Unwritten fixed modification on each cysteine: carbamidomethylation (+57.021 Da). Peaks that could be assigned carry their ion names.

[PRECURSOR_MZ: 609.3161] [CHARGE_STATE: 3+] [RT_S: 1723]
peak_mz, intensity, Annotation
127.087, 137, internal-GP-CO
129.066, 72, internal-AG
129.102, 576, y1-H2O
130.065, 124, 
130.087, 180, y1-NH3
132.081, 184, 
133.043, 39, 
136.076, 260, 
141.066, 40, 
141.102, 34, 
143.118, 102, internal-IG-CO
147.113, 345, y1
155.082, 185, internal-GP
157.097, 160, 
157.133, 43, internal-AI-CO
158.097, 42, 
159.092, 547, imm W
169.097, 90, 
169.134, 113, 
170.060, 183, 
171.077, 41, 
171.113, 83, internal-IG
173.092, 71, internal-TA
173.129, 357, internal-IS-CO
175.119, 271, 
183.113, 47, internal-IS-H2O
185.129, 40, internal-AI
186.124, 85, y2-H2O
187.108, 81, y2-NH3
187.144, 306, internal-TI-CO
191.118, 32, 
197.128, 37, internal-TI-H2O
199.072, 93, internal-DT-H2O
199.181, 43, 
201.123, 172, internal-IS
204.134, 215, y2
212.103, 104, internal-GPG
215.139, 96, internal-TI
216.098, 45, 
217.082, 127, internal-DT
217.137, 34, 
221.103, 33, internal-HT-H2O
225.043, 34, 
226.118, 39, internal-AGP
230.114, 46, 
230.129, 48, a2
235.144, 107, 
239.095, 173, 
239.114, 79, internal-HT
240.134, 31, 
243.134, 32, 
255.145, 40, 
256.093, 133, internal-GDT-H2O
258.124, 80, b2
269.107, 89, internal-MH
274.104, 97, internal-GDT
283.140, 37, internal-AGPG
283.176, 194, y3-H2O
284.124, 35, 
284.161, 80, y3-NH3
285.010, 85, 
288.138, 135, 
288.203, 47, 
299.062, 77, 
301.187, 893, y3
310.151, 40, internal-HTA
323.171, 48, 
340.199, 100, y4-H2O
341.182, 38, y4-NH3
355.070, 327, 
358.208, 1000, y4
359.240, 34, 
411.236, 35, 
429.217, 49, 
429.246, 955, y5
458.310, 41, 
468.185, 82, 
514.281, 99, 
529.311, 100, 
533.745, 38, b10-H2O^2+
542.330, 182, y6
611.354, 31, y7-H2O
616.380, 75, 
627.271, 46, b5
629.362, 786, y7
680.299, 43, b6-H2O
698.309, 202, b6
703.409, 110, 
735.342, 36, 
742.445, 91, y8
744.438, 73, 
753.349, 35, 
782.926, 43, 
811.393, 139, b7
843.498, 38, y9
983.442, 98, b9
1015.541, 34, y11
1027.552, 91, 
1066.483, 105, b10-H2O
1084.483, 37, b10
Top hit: WAMHTAIGDTISIAGPGK
Probability correct: 99%
Mods: none; Elemental formula: C81H128N22O24S; Intensity explained: 72%; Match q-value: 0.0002; Residues whose order the peaks leave open: W1-A2, M3-T5, G8-D9

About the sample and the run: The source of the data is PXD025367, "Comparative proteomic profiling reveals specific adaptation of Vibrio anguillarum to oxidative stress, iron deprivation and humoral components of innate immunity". Origin (species): Vibrio anguillarum. The protein sample was treated with trypsin for digestion. How were the spectra acquired? On Q Exactive, using HCD.